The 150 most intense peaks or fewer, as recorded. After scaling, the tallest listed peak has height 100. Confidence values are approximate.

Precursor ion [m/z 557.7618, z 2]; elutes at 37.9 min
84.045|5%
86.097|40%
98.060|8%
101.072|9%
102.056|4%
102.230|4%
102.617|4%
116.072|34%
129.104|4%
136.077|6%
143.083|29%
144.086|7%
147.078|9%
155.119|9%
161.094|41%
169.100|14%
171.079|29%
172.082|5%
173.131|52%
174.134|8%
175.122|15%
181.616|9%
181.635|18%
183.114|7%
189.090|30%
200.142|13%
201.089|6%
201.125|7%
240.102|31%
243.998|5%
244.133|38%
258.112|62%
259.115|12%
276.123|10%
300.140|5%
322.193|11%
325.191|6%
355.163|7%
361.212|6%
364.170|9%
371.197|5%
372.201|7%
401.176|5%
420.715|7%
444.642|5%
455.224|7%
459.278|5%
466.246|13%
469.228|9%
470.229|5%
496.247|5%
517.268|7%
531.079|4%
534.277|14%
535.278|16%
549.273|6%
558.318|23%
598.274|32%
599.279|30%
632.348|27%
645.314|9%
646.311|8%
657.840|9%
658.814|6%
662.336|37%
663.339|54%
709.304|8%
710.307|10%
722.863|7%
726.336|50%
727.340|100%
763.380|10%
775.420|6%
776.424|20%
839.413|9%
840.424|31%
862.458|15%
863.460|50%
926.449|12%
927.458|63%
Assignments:
- 84.05: immonium E-H2O
- 86.10: immonium L/I
- 101.07: immonium Q
- 102.06: immonium E
- 161.09: a2
- 171.08: b2-H2O
- 172.08: b2-H2O M+1
- 175.12: y1
- 189.09: b2
- 258.11: b3-H2O
- 259.12: b3-H2O M+1
- 276.12: b3
- 322.19: y2
- 355.16: y5-NH3^2
- 371.20: b4-H2O
- 455.22: y7-NH3^2
- 469.23: y3
- 470.23: y3 M+1
- 517.27: b5
- 534.28: y4-CH4SO
- 598.27: y4
- 662.34: y5-CH4SO
- 709.30: y5-NH3
- 726.34: y5
- 775.42: y6-CH4SO
- 839.41: y6
- 862.46: y7-CH4SO
- 926.45: y7
Proposed peptides:
1. STSIQEM(ox)FR (very high, 99%)
Modifications: oxidation on M7
Theoretical neutral mass: 1113.5125 Da
Cleavages seen: 7 of 8
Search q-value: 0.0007

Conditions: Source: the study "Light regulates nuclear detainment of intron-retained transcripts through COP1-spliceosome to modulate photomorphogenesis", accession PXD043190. Organism: Arabidopsis thaliana. Experimental condition: genotype: DCS2 overexpression (YFP tag); treatment: immunoprecipitation bait DCS2 (YFP tag). The enzyme used for digestion was trypsin. The mass spectrometer used was Orbitrap Fusion, with HCD as the fragmentation method.